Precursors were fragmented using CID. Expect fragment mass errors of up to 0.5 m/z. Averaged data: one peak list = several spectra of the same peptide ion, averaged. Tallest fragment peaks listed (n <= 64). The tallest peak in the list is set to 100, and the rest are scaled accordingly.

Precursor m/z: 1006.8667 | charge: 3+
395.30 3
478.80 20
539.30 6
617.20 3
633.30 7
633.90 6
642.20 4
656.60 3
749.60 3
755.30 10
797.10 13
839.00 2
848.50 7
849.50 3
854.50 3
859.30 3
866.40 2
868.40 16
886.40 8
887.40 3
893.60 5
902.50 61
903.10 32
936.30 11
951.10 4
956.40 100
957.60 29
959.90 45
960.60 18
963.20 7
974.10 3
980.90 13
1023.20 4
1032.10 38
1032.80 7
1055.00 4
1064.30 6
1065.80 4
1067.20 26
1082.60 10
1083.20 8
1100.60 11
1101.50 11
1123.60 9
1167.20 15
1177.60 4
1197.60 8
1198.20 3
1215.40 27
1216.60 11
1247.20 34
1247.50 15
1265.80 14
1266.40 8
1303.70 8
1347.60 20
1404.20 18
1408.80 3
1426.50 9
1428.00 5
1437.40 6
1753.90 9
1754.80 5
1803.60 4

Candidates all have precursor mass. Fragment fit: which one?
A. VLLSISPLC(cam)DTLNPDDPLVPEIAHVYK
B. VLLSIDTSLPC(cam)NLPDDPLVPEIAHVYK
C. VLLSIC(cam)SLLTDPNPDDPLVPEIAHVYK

Option C.

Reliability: very strong, 99%
Assignments: b4-H2O (395.30), y8++ (478.80), y5 (617.20), y11++ (633.30), y20+++ (749.60), b7-H2O (755.30), y14++ (797.10), y7 (859.30), b8-H2O or b16-H2O++ (868.40), b8 (886.40), b8 iso1 (887.40), y16-H2O++ (893.60), y16++ (902.50), y25+++ (936.30), y17-H2O++ (951.10), y8 (956.40), y8 iso1 (957.60), y17++ (959.90), b19-H2O++ (1023.20), b19++ (1032.10), y19++ (1067.20), b10-H2O (1082.60), b10 (1100.60), y20++ (1123.60), y21++ (1167.20), b11-H2O (1197.60), b11 (1215.40), b11 iso1 (1216.60), y22++ (1247.20), y11 (1265.80), y23++ (1303.70), y24++ (1347.60), y25++ (1404.20), b13-H2O (1408.80), b13 (1426.50), b16 (1753.90), b16 iso1 (1754.80)